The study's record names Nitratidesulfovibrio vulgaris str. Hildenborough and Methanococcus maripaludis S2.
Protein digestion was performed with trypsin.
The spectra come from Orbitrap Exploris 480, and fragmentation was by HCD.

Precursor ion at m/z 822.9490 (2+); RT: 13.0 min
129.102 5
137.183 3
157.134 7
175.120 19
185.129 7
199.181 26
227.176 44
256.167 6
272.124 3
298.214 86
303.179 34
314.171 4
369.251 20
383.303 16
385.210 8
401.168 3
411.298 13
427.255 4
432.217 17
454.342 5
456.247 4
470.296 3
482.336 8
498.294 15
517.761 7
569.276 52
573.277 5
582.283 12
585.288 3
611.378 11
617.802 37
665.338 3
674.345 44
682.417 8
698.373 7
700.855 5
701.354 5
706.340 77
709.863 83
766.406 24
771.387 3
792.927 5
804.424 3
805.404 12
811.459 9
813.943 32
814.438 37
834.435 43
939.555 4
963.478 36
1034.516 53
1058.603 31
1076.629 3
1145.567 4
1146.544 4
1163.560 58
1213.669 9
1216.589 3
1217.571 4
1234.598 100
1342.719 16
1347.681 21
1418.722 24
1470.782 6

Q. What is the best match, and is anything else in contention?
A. LLAIAEAEKHHEQR - 99%

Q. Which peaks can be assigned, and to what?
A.
internal LA-CO: 157.13
y1: 175.12
internal LA: 185.13
a2: 199.18
b2: 227.18
internal AIA: 256.17
internal AEA: 272.12
b3: 298.21
y2: 303.18
internal IAE: 314.17
internal LAIA: 369.25
a4: 383.30
internal AIAE: 385.21
internal AEAE: 401.17
b4: 411.30
y3: 432.22
a5: 454.34
b5: 482.34
y8 2+: 517.76
y4: 569.28
y9-H2O 2+: 573.28
y9 2+: 582.28
b6: 611.38
y10 2+: 617.80
y11-H2O 2+: 665.34
y11 2+: 674.35
b7: 682.42
y12-H2O 2+: 700.86
y12-NH3 2+: 701.35
y5: 706.34
y12 2+: 709.86
y13 2+: 766.41
b8: 811.46
precursor-H2O 2+: 813.94
precursor-NH3 2+: 814.44
y6: 834.44
b9: 939.56
y7: 963.48
y8: 1034.52
b10-H2O: 1058.60
y9: 1163.56
b11: 1213.67
y10-H2O: 1216.59
y10-NH3: 1217.57
y10: 1234.60
b12: 1342.72
y11: 1347.68
y12: 1418.72
b13: 1470.78

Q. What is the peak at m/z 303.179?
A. m/z 303.179, ion y2, the last 2 residues (QR), charge 1+.

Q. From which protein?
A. Rubrerythrin (MMP0633, Q6LZJ4, Methanococcus maripaludis), residues 123 to 136.

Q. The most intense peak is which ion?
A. m/z 1234.598 is labelled y10, which refers to the last 10 residues (AEAEKHHEQR), charge 1+.

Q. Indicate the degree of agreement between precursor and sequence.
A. The calculated value is m/z 822.9445, and the resulting error is +5.5 ppm.